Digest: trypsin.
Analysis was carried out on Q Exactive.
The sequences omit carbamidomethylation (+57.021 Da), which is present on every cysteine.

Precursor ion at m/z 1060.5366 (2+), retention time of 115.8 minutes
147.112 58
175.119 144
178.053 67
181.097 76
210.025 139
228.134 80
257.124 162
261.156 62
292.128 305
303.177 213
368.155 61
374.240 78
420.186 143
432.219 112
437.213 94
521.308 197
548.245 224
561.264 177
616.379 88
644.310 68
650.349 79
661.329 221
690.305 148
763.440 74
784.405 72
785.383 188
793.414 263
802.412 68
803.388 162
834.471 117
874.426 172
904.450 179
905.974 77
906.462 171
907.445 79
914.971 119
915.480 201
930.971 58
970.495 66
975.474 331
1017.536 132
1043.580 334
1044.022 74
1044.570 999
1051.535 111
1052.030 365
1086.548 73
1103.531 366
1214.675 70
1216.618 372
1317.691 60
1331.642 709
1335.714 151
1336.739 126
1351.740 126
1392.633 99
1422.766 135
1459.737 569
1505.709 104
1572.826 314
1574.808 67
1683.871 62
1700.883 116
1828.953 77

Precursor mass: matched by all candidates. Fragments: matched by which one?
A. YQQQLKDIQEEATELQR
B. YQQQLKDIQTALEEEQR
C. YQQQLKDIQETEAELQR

Answer: B (YQQQLKDIQTALEEEQR).

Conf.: 99%
Assignments: [(175.119, "y1"), (303.177, "y2"), (432.219, "y3"), (561.264, "y4"), (690.305, "y5"), (803.388, "y6"), (874.426, "y7"), (975.474, "y8"), (1103.531, "y9"), (1216.618, "y10"), (1331.642, "y11"), (1459.737, "y12"), (1572.826, "y13"), (1700.883, "y14"), (1828.953, "y15"), (914.971, "y15(2+)"), (292.128, "b2"), (420.186, "b3"), (548.245, "b4"), (661.329, "b5"), (904.450, "b7"), (1017.536, "b8"), (1317.691, "b11"), (785.383, "y6-H2O"), (905.974, "y15-H2O(2+)"), (906.462, "y15-NH3(2+)"), (970.495, "y16-NH3(2+)"), (644.310, "b5-NH3"), (1051.535, "precursor-H2O(2+)"), (1052.030, "precursor-NH3(2+)"), (257.124, "int QQ"), (915.480, "y15(2+)+i")]